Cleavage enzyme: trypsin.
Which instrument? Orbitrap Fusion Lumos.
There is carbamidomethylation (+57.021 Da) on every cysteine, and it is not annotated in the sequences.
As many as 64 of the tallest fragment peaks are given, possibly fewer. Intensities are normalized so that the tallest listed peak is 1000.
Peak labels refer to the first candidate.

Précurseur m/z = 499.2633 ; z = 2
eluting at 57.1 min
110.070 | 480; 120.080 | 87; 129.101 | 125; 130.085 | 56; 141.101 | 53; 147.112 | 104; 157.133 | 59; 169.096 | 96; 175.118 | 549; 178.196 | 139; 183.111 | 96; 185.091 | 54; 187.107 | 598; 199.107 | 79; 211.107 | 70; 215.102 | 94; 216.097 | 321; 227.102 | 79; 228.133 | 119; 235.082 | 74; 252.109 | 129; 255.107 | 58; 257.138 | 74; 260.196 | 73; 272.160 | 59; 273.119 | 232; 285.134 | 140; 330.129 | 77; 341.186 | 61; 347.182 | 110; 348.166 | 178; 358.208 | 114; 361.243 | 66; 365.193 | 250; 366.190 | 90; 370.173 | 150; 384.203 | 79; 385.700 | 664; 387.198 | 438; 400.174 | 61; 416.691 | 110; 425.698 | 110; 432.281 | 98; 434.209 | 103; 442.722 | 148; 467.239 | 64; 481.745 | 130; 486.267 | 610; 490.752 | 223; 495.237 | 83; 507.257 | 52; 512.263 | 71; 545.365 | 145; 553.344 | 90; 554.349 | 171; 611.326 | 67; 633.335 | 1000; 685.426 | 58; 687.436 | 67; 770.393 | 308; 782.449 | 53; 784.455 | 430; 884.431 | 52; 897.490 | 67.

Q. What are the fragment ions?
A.
110.070 → H immonium
120.080 → F immonium
175.118 → y1
211.107 → b2-NH3
228.133 → b2
252.109 → internal NH
257.138 → internal HF-CO
273.119 → y2-NH3
285.134 → internal HF
347.182 → b3-H2O
348.166 → b3-NH3
365.193 → b3
370.173 → y3-NH3
384.203 → internal HFV
385.700 → y6 2+
387.198 → y3
434.209 → y7-NH3 2+
442.722 → y7 2+
486.267 → y4
490.752 → precursor-NH3 2+
495.237 → b4-NH3
512.263 → b4
611.326 → b5
633.335 → y5
770.393 → y6
884.431 → y7

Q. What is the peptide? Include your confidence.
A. LNHFVPDR (high, 99%)

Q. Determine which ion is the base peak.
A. The ion y5 accounts for m/z 633.335: the last 5 residues (FVPDR), charge 1+.

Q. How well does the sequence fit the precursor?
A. Referenced to the computed m/z of 499.2643, the error is -2.1 ppm.

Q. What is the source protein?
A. Retinoid isomerohydrolase (RPE65, Q16518), residues 439 to 446.